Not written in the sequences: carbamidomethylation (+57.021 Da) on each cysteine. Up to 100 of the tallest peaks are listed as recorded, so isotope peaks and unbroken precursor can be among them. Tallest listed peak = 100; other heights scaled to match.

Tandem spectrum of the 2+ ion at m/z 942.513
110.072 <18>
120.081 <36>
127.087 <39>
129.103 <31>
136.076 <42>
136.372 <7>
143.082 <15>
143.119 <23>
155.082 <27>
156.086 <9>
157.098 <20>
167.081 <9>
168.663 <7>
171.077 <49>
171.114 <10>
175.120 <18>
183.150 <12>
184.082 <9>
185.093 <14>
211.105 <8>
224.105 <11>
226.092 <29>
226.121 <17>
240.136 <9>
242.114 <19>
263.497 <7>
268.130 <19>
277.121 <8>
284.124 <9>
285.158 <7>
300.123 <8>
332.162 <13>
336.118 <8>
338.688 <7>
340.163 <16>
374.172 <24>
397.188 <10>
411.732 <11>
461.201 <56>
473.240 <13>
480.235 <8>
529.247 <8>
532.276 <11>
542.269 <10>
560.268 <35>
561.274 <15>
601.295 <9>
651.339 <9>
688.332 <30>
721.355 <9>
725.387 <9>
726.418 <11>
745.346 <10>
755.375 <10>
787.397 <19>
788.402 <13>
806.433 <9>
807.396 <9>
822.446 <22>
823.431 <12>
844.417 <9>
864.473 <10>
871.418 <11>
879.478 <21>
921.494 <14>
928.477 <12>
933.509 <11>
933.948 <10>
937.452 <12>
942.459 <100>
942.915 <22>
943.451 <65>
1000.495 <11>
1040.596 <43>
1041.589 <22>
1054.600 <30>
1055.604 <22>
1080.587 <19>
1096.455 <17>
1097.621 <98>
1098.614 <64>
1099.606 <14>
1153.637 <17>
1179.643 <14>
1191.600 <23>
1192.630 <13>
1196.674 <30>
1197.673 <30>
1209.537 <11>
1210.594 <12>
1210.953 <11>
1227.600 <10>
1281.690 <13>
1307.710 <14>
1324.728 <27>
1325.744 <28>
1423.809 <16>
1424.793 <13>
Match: SPFEVQVGPEAGLQK[+43.0058]VR (likely, 80%); alternatively another sequence or form (long shot, 20%)
Observed mass: 1883.011 Da
Fragment annotation: y1 (175.12) | y9 (1040.60) | y10 (1097.62) | y11 (1196.67) | y12 (1324.73) | y13 (1423.81) | b2 (185.09) | b3 (332.16) | b4 (461.20) | b5 (560.27) | b6 (688.33) | b7 (787.40) | b8 (844.42) | y6-NH3 (726.42) | y10-NH3 (1080.59) | y11-NH3 (1179.64) | y12-NH3 (1307.71) | b2-H2O (167.08) | b5-H2O (542.27) | a2 (157.10) | a5 (532.28) | precursor-H2O^2 (933.51) | int GPE (284.12) | int QVG (285.16) | int PFE (374.17) | int PFEV (473.24) | Imm-F (120.08) | b5+i (561.27) | b7+i (788.40) | y11+i (1197.67)

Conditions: The study's record names Anolis carolinensis and Pogona vitticeps. Conditions of this sample: material: back skin. Proteolysis: trypsin. Setup: Orbitrap Exploris 480, HCD.